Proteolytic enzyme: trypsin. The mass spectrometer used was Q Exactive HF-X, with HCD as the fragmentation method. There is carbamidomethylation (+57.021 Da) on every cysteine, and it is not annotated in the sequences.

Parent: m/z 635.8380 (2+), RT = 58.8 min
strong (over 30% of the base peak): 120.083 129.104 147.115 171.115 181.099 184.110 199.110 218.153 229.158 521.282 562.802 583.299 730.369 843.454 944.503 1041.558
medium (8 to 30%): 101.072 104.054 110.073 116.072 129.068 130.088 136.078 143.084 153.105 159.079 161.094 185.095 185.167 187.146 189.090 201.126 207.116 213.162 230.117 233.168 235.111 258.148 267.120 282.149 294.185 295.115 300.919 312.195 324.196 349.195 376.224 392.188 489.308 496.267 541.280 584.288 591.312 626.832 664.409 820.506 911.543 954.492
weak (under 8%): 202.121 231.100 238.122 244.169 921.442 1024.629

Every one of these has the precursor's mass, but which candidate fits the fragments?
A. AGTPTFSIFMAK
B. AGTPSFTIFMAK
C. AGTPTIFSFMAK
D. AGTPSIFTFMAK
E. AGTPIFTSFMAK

C fits best. Tally of matched b and y ions: 10 for A, 9 for B, 12 for C, 9 for D and 10 for E.

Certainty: 0.99
What each peak is:
m/z 147.115: y1
m/z 218.153: y2
m/z 349.195: y3
m/z 496.267: y4
m/z 583.299: y5
m/z 730.369: y6
m/z 843.454: y7
m/z 944.503: y8
m/z 1041.558: y9
m/z 521.282: y9(2+)
m/z 129.068: b2
m/z 230.117: b3
m/z 129.104: y1-H2O
m/z 130.088: y1-NH3
m/z 201.126: y2-NH3
m/z 562.802: y10-H2O(2+)
m/z 591.312: y11-H2O(2+)
m/z 101.072: a2
m/z 202.121: a3
m/z 626.832: parent-H2O(2+)
m/z 159.079: GT internal
m/z 171.115: TP-CO internal
m/z 181.099: TP-H2O internal
m/z 199.110: TP internal
m/z 207.116: FS-CO internal
m/z 235.111: FS internal
m/z 294.185: PTI-H2O internal
m/z 312.195: PTI internal
m/z 104.054: immonium M
m/z 120.083: immonium F